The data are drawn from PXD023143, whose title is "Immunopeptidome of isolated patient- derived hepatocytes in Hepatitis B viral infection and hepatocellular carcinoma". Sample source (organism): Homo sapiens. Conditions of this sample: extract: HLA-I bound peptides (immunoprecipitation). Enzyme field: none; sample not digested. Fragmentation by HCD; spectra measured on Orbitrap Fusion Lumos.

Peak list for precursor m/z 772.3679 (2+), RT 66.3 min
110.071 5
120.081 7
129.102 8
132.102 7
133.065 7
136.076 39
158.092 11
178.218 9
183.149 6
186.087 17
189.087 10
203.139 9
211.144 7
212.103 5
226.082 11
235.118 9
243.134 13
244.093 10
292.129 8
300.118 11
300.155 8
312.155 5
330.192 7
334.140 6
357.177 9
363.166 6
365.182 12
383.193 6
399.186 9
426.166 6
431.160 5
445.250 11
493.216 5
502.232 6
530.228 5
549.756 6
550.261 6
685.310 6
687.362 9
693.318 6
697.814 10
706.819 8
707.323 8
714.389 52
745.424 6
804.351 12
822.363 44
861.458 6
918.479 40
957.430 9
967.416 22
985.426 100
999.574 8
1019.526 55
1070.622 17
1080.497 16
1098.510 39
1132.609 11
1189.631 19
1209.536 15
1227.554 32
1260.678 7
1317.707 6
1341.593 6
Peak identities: 132.102 is y1, 203.139 is y2, 235.118 is b2, 693.318 is b6, 822.363 is b7, 985.426 is b8, 493.216 is b8++, 1098.510 is b9, 549.756 is b9++, 1227.554 is b10, 1341.593 is b11, 706.819 is b12++, 300.155 is y3-NH3, 330.192 is b3-H2O, 804.351 is b7-H2O, 967.416 is b8-H2O, 1080.497 is b9-H2O, 1209.536 is b10-H2O, 697.814 is b12-H2O++, 957.430 is a8, 158.092 is int NA-CO, 183.149 is int PI-CO, 186.087 is int NA, 211.144 is int PI, 226.082 is int EN-H2O, 243.134 is int LE, 244.093 is int EN, 357.177 is int LEN, 110.071 is imm(H), 136.076 is imm(Y), 550.261 is b9++ iso1, 707.323 is b12++ iso1
Hits:
1) HPITEDEYLENAL (almost certain, 99%)
Modifications: none
Elemental formula: C68H102N16O25
Matched intensity: 57%
Backbone bonds with an ion: 8 of 12
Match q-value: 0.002
Neutral mass: 1542.721 Da
Residues whose order the peaks leave open: H1-P2, I3-D6